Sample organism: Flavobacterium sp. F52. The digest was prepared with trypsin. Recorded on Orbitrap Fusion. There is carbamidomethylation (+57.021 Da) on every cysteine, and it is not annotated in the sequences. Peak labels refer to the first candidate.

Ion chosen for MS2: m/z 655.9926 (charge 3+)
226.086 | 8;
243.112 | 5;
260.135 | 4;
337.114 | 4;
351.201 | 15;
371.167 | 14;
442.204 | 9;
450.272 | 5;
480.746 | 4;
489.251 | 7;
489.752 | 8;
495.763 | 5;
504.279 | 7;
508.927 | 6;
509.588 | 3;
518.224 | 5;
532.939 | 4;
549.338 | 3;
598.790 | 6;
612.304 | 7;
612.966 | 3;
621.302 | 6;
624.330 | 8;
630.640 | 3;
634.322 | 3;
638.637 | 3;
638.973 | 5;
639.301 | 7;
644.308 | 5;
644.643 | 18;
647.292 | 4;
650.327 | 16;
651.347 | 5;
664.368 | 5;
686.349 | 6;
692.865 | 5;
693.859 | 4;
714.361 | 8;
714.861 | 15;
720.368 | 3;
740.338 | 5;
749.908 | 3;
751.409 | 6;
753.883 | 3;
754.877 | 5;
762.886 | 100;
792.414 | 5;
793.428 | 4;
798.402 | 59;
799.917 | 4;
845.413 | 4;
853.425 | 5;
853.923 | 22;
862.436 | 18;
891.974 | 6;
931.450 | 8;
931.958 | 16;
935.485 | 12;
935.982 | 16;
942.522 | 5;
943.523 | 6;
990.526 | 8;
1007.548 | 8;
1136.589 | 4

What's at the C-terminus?
Lysine, written K.

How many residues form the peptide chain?
18 residues in total.

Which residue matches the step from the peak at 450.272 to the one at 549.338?
Taking the difference yields 99.066, in agreement with valine (V), residue mass 99.068.

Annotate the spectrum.
| m/z | ion |
|---|---|
| 351.201 | y3 +FGK |
| 450.272 | y4 +V |
| 549.338 | y5 +V |
| 664.368 | y6 +D |
| 792.414 | y7 +Q |
| 1007.548 | y9 +SK |
| 504.279 | y9++ |
| 1136.589 | y10 +E |
| 650.327 | y11++ +Y |
| 714.361 | y13++ +GA |
| 762.886 | y14++ +P |
| 798.402 | y15++ +A |
| 862.436 | y16++ +Q |
| 243.112 | b2 +NQ |
| 371.167 | b3 +Q |
| 442.204 | b4 +A |
| 990.526 | y9-NH3 |
| 495.763 | y9-NH3++ |
| 753.883 | y14-H2O++ |
| 853.425 | y16-H2O++ |
| 853.923 | y16-NH3++ |
| 226.086 | b2-NH3 |
| 518.224 | internal PGAYE |

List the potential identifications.
NQQAPGAYESKQDVVFGK
Reliability: 0.99
Could also be: none in contention

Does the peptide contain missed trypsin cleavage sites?
After K11; 1 in total.

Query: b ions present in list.
b2, b3 and b4.